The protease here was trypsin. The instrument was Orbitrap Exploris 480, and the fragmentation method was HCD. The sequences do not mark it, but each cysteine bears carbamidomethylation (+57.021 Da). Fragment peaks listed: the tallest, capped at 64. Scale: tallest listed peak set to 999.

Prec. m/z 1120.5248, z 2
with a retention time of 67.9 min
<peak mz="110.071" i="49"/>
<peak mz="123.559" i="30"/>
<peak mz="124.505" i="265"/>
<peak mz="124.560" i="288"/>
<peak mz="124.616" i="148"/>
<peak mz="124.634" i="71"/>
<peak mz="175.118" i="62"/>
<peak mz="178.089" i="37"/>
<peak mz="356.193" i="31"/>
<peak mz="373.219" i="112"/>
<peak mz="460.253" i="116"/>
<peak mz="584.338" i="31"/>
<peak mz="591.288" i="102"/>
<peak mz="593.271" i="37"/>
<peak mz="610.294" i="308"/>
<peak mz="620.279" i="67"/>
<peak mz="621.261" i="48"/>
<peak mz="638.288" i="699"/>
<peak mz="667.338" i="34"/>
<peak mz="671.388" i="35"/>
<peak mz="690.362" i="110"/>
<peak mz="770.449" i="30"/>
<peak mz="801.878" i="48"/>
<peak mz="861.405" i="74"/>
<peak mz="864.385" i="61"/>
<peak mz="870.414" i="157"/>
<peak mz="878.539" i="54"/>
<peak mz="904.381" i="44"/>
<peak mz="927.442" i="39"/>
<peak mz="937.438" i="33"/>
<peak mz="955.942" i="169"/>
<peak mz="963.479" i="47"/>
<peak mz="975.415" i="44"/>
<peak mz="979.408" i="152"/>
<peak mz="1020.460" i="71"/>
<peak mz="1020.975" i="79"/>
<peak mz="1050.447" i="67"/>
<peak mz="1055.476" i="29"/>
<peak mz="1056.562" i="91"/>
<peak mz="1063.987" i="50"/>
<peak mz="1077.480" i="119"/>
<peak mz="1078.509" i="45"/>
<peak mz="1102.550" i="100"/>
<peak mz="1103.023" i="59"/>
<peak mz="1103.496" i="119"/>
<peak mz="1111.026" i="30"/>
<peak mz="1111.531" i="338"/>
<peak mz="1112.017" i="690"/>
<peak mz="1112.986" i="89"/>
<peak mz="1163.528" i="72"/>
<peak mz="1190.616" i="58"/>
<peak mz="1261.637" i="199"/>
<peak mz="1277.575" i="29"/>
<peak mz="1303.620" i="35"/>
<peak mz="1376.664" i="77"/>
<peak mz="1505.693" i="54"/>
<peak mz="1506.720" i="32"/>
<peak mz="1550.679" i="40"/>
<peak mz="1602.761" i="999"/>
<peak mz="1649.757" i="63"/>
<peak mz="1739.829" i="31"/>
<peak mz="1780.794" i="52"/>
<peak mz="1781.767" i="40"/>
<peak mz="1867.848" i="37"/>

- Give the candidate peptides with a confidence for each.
  LSEGNHPEDAINCIVMSPTR
P(correct): 99%

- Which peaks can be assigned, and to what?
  {"y1+": 175.118, "y3+": 373.219, "y4+": 460.253, "y5+": 591.288, "y6+": 690.362, "y8+": 963.479, "y10+": 1190.616, "y11+": 1261.637, "y12+": 1376.664, "y13+": 1505.693, "y14+": 1602.761, "y14++": 801.878, "y15+": 1739.829, "y15++": 870.414, "y16++": 927.442, "y17++": 955.942, "y18++": 1020.460, "y19++": 1063.987, "b6+": 638.288, "b8+": 864.385, "b9+": 979.408, "b10+": 1050.447, "b11+": 1163.528, "b12+": 1277.575, "b14+": 1550.679, "b15+": 1649.757, "b16+": 1780.794, "b17+": 1867.848, "y3-NH3+": 356.193, "y15-H2O++": 861.405, "y19-NH3++": 1055.476, "b6-H2O+": 620.279, "b6-NH3+": 621.261, "a6+": 610.294, "prec-H2O++": 1111.531, "prec-NH3++": 1112.017, "immonium H": 110.071}

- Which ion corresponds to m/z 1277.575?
  mz=1277.575; ion=b12+; description=the first 12 residues (LSEGNHPEDAIN), charge 1+

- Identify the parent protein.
  ATP-dependent helicase (DWX27_05165, A0A3E4L124, Bacteroides intestinalis), residues 63 to 82; number of other genes with the same peptide: 3.